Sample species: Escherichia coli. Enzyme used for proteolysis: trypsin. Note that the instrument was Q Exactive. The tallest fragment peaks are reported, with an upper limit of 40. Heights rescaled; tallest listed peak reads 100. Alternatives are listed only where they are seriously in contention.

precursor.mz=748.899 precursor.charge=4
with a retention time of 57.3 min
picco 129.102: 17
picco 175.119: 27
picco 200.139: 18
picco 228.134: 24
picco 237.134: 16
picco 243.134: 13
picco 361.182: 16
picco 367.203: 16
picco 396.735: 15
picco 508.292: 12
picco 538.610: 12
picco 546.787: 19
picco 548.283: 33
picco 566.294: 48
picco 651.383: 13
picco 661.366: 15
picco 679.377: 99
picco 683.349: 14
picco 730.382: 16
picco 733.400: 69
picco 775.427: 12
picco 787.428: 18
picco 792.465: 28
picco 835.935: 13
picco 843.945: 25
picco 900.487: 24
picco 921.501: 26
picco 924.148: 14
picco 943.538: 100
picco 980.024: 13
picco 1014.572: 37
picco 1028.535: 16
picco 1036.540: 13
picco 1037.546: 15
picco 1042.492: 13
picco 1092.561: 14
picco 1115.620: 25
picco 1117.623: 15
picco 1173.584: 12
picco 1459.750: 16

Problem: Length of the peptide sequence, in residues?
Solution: The peptide has 27 residues.

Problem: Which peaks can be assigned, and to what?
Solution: 175.119 y(1) +R; 361.182 y(3) +AD; 733.400 y(6) +PFK; 367.203 y(6)^2+; 943.538 y(8) +PL; 1014.572 y(9) +A; 1115.620 y(10) +T; 1459.750 y(13) +TDQ; 730.382 y(13)^2+; 843.945 y(15)^2+ +NL; 900.487 y(16)^2+ +L; 1036.540 y(19)^2+ +NGT; 237.134 b(2) +HV; 566.294 b(5) +DTI; 679.377 b(6) +L; 792.465 b(7) +L; 396.735 b(7)^2+; 921.501 b(8) +E; 1092.561 b(10) +NG; 546.787 b(10)^2+; 548.283 b(5)-18; 661.366 b(6)-18; 651.383 a(6); 200.139 internal-KA; 228.134 internal-LN; 243.134 internal-LE

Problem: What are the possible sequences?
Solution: HVDTILLENGTLNLTDQTAPLPFKADR
Estimated confidence: very high, 99%